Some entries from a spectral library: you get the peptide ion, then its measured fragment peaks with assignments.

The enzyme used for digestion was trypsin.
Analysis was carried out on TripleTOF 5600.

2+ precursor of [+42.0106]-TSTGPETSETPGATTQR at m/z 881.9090
227.104, 3 "internal PE"
303.177, 4 "y2"
314.135, 6 "b3-H2O"
328.153, 7 "internal PET"
371.158, 8 "b4-H2O"
385.171, 5 "internal TGPE"
389.172, 4 "b4"
404.219, 7 "y3"
404.233, 6
505.274, 17 "y4"
573.236, 5
576.322, 4 "y5"
597.246, 5 "b6-H2O"
615.266, 4 "b6"
633.330, 4 "y6"
645.283, 5
698.284, 6 "b7-H2O"
707.328, 4 "y14-H2O++"
716.305, 14 "b7"
716.327, 15 "y14++"
730.323, 3
730.354, 14
730.386, 100 "y7"
730.438, 4
767.320, 4
785.314, 6
785.345, 7 "b8-H2O"
803.324, 5 "b8"
810.386, 8 "y16++"
810.872, 3
831.411, 12
831.438, 28 "y8"
863.881, 5
872.364, 4
872.899, 24 "parent-H2O++"
873.425, 3 "parent-NH3++"
890.368, 5
914.358, 9 "b9-H2O"
914.407, 4
932.372, 6 "b9"
932.408, 3
960.455, 6
960.490, 13 "y9"
997.409, 4
1015.425, 5 "b10-H2O"
1029.505, 4 "y10-H2O"
1033.402, 13
1033.426, 15 "b10"
1033.450, 28
1047.497, 30 "y10"
1047.550, 7
1048.536, 5
1148.536, 13 "y11"
1148.581, 7
1258.548, 12 "b13"
1356.648, 4 "y13-H2O"
1374.599, 3
1374.644, 34 "y13"
1374.716, 4
1431.656, 4 "y14"
1431.700, 4
1532.708, 9 "y15"
1619.724, 9 "y16"
1708.762, 3
Confidence: 99%

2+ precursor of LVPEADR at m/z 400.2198
114.090, 45
155.080, 7
158.088, 7 "y1-NH3"
175.118, 38 "y1"
185.162, 22 "a2"
199.106, 18 "internal PE-CO"
213.155, 10 "b2"
227.102, 12 "internal PE"
249.111, 6
267.109, 7
273.118, 13 "y2-NH3"
294.139, 49 "y5++"
298.125, 7
344.154, 8 "y3-NH3"
359.238, 6
361.159, 10
361.189, 28 "y3"
389.163, 5
413.162, 4 "internal PEAD"
430.193, 5
490.219, 44 "y4"
508.251, 3
515.752, 3
569.290, 5 "y5-H2O"
570.258, 7 "y5-NH3"
574.280, 5
587.213, 4
587.262, 41
587.281, 100 "y5"
628.320, 3
742.337, 5
799.482, 9
1100.520, 3
Confidence: 99%

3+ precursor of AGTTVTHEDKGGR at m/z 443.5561
110.070, 55 "immonium H"
113.068, 12
129.064, 15 "b2"
129.102, 15
130.083, 15
130.096, 12
141.066, 20 "internal GT-H2O"
159.078, 14 "internal GT"
173.127, 27
175.115, 15 "y1"
185.092, 12
195.088, 20
214.124, 17
215.111, 12 "y2-NH3"
221.102, 22
226.119, 16
230.114, 12 "b3"
239.109, 27
239.120, 17
242.112, 12
289.160, 90 "y3"
295.143, 21
320.155, 12
322.157, 20 "y6-H2O++"
368.149, 15
394.191, 12
394.870, 30
399.697, 47 "y7++"
400.216, 20
413.875, 20
417.244, 17
417.261, 92 "y4"
431.554, 12
431.877, 12
437.561, 45 "parent-H2O+++"
437.885, 20 "parent-NH3+++"
483.174, 20
499.753, 50 "y9++"
515.269, 12 "y5-NH3"
532.287, 64 "y5"
541.267, 10 "y10-H2O++"
600.806, 25 "y11++"
611.286, 11
629.294, 16
629.323, 27 "y12++"
629.809, 15
643.315, 20 "y6-H2O"
661.326, 100 "y6"
736.358, 5
766.317, 5
781.371, 5 "y7-NH3"
798.349, 12
798.393, 34 "y7"
841.378, 7
881.408, 12
881.425, 10 "y8-H2O"
899.430, 75 "y8"
899.438, 57
998.501, 13 "y9"
1099.528, 38
1099.565, 59 "y10"
1147.545, 12
1239.604, 20 "y12-H2O"
Confidence: 99%

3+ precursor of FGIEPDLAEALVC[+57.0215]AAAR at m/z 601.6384
102.055, 5 "immonium E"
120.078, 7 "immonium F"
175.117, 10 "y1"
201.088, 7 "internal AE"
213.083, 10
232.073, 8 "internal C[+57.0215]A"
240.136, 5
246.155, 7 "y2"
272.127, 6 "internal AEA"
298.170, 5
300.164, 6 "b3-H2O"
303.110, 10 "internal C[+57.0215]AA"
314.173, 6 "internal LAE"
317.196, 13 "y3"
318.183, 7 "b3"
324.109, 6
326.162, 11
331.142, 7 "internal VC[+57.0215]A"
377.178, 15
377.195, 8
388.233, 20 "y4"
397.210, 6 "internal GIEP"
437.201, 8
447.219, 23 "b4"
487.243, 6
508.238, 11
526.248, 12 "b5-H2O"
548.258, 100 "y5"
549.247, 7
578.802, 10
597.287, 9 "internal PDLAEA"
628.835, 8
637.296, 6
647.327, 81 "y6"
647.347, 8
655.294, 7
659.308, 8 "b6"
745.391, 5
760.387, 23
760.419, 14 "y7"
760.449, 16
772.379, 12 "b7"
772.401, 14
831.441, 25 "y8"
831.479, 5
843.401, 14
843.430, 8 "b8"
954.455, 5 "b9-H2O"
960.471, 10
960.508, 9 "y9"
961.493, 5
972.440, 5
972.478, 19 "b9"
1025.517, 5 "b10-H2O"
1043.459, 8
1043.485, 20
1043.489, 15
1043.510, 21 "b10"
1043.547, 5
1156.560, 7
1156.580, 21 "b11"
1156.645, 9
1256.643, 5
1428.635, 9
Confidence: 99%